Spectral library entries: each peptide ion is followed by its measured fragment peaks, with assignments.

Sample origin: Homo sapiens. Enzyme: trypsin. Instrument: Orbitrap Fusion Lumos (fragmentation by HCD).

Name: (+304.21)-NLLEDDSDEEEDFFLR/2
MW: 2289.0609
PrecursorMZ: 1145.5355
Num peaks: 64
120.0808 2 imm F
138.0549 5
144.0653 1
168.0653 1
175.1187 4 y_1
178.4011 1
178.4074 100
178.4138 4
178.4166 3
186.0758 2
204.0863 4
230.1699 3
233.1797 1
274.0920 2
288.2029 2 y_2
305.2140 2 tag ion
366.1394 1
390.3030 1
418.2986 2
419.2570 6 b_1
420.2415 2
451.3200 1
504.3464 2 a_2
505.3293 1
532.3416 6 b_2
552.3692 1
582.3394 14 y_4
645.4259 4 b_3
697.3665 3 y_5
774.4666 2 b_4
826.4109 2 y_6
845.4756 1
889.4948 3 b_5
929.0814 1
955.4527 2 y_7
1004.5242 3 b_6
1038.5706 1
1084.4922 8 y_8
1091.5544 1 b_7
1113.5726 2
1136.5336 1 prec-H2O++
1137.0265 3 prec-NH3++
1140.3650 1
1158.5365 1
1181.1401 1
1206.5807 3 b_8
1237.8544 1
1245.5986 2
1250.0557 1
1286.5520 10 y_10
1335.6212 1 b_9
1401.5764 8 y_11
1409.7621 2
1411.1776 1
1516.6050 4 y_12
1581.9689 1
1642.1444 2
1645.6412 5 y_13
1708.7318 3 b_12
1758.7333 3 y_14
1820.9651 4
1872.8068 1
1886.2148 1
1886.4949 2
ID confidence: 99%

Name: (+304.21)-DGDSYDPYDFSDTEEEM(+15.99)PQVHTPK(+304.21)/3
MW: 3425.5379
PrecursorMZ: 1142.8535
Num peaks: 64
110.0712 4 imm H
149.4927 4
149.5025 5
149.5074 3
149.5120 6
149.5173 8
149.5221 9
149.5273 15
149.5324 10
149.5373 24
149.5429 38
149.5485 25
149.5534 11
149.5585 15
149.5637 10
149.5685 8
149.5737 6
149.5784 4
149.5834 5
149.5932 4
178.4007 4
178.4058 16
178.4162 4
226.1182 10 internal PQ
230.1698 5
239.1135 5 internal HT
325.1868 6 internal PQV
376.1501 11 internal YDP
384.7377 6 y_4-H2O++
393.7436 4 y_4++
420.2413 15 b_1
451.3201 11 y_1
545.2828 4
546.8279 4 y_7-H2O++
547.3700 4
548.3729 98 y_2
555.8332 15 y_7++
563.2934 4 internal PQVHT
592.2900 20 b_3
649.4206 29 y_3
679.3220 8 b_4
725.2770 3 internal PYDFSD
768.4686 7 y_4-H2O
786.4796 25 y_4
814.3906 4 a_5
842.3856 12 b_5
885.5481 7 y_5
939.4008 4 b_6-H2O
956.4091 4
957.4121 100 b_6
1092.6489 4 y_7-H2O
1110.6589 20 y_7
1115.8513 6
1121.5205 6 prec-CH4SO+++
1121.8549 17 prec-CH4SO+++ isotope
1137.1835 4 prec-NH3+++
1193.6965 4 y_8-CH4SO
1203.5747 6
1217.5275 9 b_8
1236.0765 5
1332.5554 23 b_9
1479.6237 9 b_10
1566.6583 4 b_11
1681.6803 7 b_12
ID confidence: 99%

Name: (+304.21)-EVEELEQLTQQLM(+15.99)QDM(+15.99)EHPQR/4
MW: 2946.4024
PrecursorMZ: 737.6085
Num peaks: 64
175.1189 7 y_1
178.4052 17
178.4119 12
197.1283 5 internal LT-H2O
212.1028 3 internal TQ-H2O
214.1549 4 internal QL-CO
215.1390 4 internal LT
230.1135 6 internal TQ
240.0978 11 internal EQ-H2O
241.0819 4 internal EE-H2O
242.1499 4 internal QL
243.1340 8 internal EL
258.1086 6 internal EQ
259.0925 3 internal EE
308.1605 3
325.1870 5
353.1819 3 internal LEQ-H2O
358.1722 4 internal TQQ
371.1925 3 internal LEQ
396.2094 7
400.2303 44 y_3
434.2575 13 b_1
436.2192 3
452.7517 5
471.2562 4 internal QLTQ
517.2726 3
533.3260 22 b_2
537.2892 13 y_4
570.2484 3 y_9-CH4SO++
602.2476 4 y_9++
626.7903 4 y_10-CH4SO++
658.7893 4 y_10++
662.3684 33 b_3
666.3316 3 y_5
682.3085 4
714.3082 4 y_11-NH3++
746.3398 6
749.3685 3 y_6-CH4SO
763.4155 7 a_4
778.3392 4 y_12-NH3++
790.4081 4
791.4106 100 b_4
805.3727 8 y_13-CH4SO++
805.8743 10 y_13-CH4SO++ isotope
813.3667 4 y_6
837.3719 9 y_13++
837.8728 10 y_13++ isotope
861.9141 5
864.3951 4 y_7-CH4SO
894.4156 4
904.4946 31 b_5
917.4329 4
928.3928 5 y_7
992.4537 5 y_8-CH4SO
1033.5366 21 b_6
1056.4512 5 y_8
1075.4893 5
1139.4882 8 y_9-CH4SO
1161.5945 10 b_7
1188.5750 3
1203.4862 4 y_9
1252.5718 6 y_10-CH4SO
1316.5712 3 y_10
1380.6298 3 y_11-CH4SO
ID confidence: 99%